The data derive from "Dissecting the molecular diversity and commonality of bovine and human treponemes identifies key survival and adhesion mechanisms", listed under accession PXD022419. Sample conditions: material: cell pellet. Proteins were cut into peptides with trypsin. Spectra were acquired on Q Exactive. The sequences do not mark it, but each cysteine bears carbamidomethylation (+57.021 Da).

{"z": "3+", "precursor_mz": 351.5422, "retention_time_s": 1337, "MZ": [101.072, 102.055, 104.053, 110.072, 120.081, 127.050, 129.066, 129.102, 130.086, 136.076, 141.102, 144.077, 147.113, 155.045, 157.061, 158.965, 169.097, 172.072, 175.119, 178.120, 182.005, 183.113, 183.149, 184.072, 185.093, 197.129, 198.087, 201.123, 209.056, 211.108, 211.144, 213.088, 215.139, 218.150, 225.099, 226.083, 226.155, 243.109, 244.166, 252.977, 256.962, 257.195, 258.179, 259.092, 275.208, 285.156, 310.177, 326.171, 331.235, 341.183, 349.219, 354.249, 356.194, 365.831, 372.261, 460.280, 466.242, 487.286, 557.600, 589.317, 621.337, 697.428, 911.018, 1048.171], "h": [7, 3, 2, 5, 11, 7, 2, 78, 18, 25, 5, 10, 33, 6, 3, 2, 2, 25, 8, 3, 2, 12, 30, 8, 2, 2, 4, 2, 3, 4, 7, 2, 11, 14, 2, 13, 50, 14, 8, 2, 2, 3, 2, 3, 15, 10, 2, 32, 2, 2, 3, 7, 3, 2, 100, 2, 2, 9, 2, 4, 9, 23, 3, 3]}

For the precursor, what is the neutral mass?
By the relation M = (m/z − 1.00728) × 3, M is 1051.605 Da.

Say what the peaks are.
147.11 -> y1 +K | 275.21 -> y2 +K | 372.26 -> y3 +P | 487.29 -> y4 +D | 697.43 -> y6 +PI | 349.22 -> y6(2+) | 285.16 -> b3 +ING | 356.19 -> b4 +A | 129.10 -> y1-H2O | 130.09 -> y1-NH3 | 257.20 -> y2-H2O | 258.18 -> y2-NH3 | 354.25 -> y3-H2O | 178.12 -> y3-NH3(2+) | 211.11 -> b2-NH3 | 243.11 -> int NGA | 326.17 -> int PID | 341.18 -> int DPK

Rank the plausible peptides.
INGAPIDPKK (confidence 0.99)